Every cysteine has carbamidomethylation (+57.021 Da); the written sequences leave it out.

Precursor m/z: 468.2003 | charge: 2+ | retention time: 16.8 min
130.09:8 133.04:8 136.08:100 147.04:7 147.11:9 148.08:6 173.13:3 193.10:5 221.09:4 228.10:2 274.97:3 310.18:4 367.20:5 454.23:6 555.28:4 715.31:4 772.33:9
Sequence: YGCTSGYK
Assignment confidence: 99%
Theoretical neutral mass: 934.3855 Da | Matched intensity: 88% | Cleavages seen: 7 of 7 | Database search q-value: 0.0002 | Source protein: Coagulation factor XIII B chain (F13B, A0A9L0S2P1) | Order taken from the database: none
Labelled peaks:
147.11 → y1
310.18 → y2
367.20 → y3
454.23 → y4
555.28 → y5
715.31 → y6
772.33 → y7
221.09 → b2
130.09 → y1-NH3
193.10 → a2
133.04 → imm. C(cam)
136.08 → imm. Y

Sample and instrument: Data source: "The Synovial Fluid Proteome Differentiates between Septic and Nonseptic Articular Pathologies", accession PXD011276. Biological source: Equus caballus. Sample conditions: material: synovial fluid; health: osteochondrosis; extract: ProteoMiner low-abundance protein enrichment, on-bead tryptic digest. Protease used: trypsin. Spectra from Q Exactive.